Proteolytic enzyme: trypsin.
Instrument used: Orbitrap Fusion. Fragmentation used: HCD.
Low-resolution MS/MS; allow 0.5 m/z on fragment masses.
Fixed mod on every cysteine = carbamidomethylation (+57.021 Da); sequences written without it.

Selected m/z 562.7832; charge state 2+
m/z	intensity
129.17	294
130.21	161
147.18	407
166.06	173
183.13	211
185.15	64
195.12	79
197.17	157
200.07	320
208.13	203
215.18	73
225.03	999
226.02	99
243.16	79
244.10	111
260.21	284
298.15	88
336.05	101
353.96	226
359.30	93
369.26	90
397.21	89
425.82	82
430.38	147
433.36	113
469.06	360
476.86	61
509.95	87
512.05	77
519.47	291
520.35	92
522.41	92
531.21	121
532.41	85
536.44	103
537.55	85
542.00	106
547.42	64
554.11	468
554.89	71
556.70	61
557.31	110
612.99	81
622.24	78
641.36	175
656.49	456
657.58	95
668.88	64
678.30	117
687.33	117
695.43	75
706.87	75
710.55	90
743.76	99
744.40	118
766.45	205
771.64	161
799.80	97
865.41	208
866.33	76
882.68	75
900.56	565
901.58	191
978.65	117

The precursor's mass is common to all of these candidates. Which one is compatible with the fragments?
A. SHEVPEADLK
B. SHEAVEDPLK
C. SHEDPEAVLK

C
Count of matched b and y ions: 10 for A, 10 for B and 16 for C.

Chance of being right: 99%
Annotated peaks:
| m/z | ion |
|---|---|
| 129.17 | y1-H2O |
| 147.18 | y1 |
| 197.17 | a2 |
| 225.03 | b2 |
| 243.16 | y2-NH3 |
| 260.21 | y2 |
| 336.05 | b3-H2O |
| 353.96 | b3 |
| 359.30 | y3 |
| 430.38 | y4 |
| 469.06 | b4 |
| 519.47 | y9 2+ |
| 554.11 | prec-H2O 2+ |
| 656.49 | y6 |
| 657.58 | y6 iso1 |
| 695.43 | b6 |
| 766.45 | b7 |
| 771.64 | y7 |
| 865.41 | b8 |
| 866.33 | b8 iso1 |
| 882.68 | y8-H2O |
| 900.56 | y8 |
| 901.58 | y8 iso1 |
| 978.65 | b9 |